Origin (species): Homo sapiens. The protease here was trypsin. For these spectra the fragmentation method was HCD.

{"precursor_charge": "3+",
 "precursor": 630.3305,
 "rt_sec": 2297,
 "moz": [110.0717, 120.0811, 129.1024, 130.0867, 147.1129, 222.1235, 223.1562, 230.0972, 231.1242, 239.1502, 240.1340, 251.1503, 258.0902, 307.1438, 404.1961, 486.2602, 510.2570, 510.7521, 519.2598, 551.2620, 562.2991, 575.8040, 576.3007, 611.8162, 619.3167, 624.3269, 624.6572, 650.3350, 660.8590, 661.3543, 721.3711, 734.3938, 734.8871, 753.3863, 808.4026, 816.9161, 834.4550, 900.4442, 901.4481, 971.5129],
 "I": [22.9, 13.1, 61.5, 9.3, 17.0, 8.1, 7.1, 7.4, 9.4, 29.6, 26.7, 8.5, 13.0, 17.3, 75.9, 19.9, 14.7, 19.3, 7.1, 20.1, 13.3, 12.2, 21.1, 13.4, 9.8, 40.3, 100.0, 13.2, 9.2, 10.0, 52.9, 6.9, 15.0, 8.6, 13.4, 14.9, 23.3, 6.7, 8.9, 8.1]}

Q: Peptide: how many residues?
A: 15 residues long.

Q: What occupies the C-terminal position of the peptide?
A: Residue: lysine (K).

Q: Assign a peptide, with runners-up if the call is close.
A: QKQEEFKHIAVFPC[Carbamidomethyl]K
How sure: 0.99
Close rivals: -

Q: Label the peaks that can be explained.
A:
- 624.66: precursor-NH3^3
- 404.20: y3
- 129.10: y1-H2O
- 721.37: y6
- 624.33: precursor-H2O^3
- 239.15: b2-H2O
- 240.13: b2-NH3
- 834.46: y7
- 110.07: Imm-H
- 576.30: b9-NH3^2
- 551.26: y4
- 486.26: y8^2
- 307.14: y2
- 147.11: y1
- 734.89: b12-NH3^2
- 816.92: y13^2
- 808.40: y13-NH3^2
- 611.82: b10-NH3^2
- 650.34: y5
- 120.08: b2-H2O^2
- 258.09: internal-PC[Carbamidomethyl]
- 575.80: b9-H2O^2
- 661.35: b11-NH3^2
- 130.09: y1-NH3
- 660.86: b11-H2O^2
- 901.45: b7-NH3
- 251.15: internal-HI
- 971.51: y8
- 230.10: internal-PC[Carbamidomethyl]-CO
- 519.26: b8-H2O^2
- 223.16: internal-HI-CO
- 734.39: b12-H2O^2

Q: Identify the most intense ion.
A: m/z 624.6572 is identified as precursor-NH3^3, representing the whole peptide after loss of ammonia.